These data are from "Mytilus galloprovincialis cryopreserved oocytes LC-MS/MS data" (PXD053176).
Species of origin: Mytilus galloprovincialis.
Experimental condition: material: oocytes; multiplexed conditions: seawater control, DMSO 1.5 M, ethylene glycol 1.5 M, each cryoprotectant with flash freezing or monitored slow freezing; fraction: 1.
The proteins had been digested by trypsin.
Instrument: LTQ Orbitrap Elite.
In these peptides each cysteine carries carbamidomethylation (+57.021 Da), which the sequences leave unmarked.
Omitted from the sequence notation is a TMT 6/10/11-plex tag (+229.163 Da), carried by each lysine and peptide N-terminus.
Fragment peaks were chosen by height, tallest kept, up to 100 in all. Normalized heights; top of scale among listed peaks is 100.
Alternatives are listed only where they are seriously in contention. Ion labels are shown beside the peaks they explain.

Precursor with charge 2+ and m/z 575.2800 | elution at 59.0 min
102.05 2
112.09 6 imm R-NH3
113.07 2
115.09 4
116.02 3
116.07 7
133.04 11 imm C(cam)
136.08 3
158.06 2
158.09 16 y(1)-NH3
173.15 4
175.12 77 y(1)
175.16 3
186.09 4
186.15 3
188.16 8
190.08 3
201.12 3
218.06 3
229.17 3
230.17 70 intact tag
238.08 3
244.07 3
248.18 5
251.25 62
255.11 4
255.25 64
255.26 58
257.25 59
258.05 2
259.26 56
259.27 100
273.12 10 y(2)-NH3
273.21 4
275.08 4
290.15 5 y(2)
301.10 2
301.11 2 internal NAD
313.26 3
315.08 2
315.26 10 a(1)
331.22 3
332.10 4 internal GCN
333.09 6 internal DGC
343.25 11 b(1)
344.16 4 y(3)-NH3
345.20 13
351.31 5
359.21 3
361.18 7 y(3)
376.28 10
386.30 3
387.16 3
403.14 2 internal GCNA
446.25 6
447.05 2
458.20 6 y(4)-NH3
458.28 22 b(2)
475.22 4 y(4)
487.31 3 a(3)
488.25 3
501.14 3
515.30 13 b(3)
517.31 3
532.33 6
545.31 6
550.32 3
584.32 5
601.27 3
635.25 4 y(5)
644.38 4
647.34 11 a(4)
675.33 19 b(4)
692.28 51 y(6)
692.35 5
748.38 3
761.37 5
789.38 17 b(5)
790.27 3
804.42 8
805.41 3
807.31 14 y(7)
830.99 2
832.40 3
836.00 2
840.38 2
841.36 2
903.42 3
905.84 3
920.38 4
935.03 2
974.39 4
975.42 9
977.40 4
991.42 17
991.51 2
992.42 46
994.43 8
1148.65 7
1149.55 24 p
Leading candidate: LDGCNADR [near certain]
Formula: C42[13C]4H77N14[15N]O17S; Precursor error: +0.6 ppm; Matched intensity: 37%; Backbone bonds with an ion: 7 of 7; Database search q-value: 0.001; From protein: Alpha-galactosidase (MGAL_10B021348, A0A8B6CH25); Position in protein: 158-165; Taxon: Mytilus galloprovincialis; Observed mass: 1148.545 Da; Order not shown by the fragments: none